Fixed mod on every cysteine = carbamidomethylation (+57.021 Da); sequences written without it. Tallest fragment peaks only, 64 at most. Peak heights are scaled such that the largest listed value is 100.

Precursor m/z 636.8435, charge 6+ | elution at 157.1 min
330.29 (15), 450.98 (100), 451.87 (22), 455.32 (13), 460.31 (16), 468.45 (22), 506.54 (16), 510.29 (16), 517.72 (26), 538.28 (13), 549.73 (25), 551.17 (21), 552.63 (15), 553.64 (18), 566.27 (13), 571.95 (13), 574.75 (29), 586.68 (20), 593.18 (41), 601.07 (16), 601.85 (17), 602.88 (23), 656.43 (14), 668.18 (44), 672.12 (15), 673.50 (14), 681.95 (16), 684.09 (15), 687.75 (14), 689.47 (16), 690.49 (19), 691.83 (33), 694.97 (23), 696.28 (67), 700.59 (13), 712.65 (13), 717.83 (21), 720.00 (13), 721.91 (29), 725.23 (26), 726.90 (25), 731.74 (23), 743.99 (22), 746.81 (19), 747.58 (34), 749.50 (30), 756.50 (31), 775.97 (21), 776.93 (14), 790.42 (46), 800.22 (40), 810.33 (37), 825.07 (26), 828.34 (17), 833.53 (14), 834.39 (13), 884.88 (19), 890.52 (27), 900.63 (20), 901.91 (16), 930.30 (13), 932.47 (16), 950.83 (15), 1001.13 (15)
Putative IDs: no confident match
Precursor neutral mass: 3815.017 Da

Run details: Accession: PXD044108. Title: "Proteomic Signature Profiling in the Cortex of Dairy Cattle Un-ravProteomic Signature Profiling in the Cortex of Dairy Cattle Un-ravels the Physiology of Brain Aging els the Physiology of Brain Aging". Organism(s): Bos taurus. For digestion, trypsin was used. Instrument and fragmentation method: LTQ Orbitrap, CID. Fragment masses are of low resolution, good to about 0.5 m/z.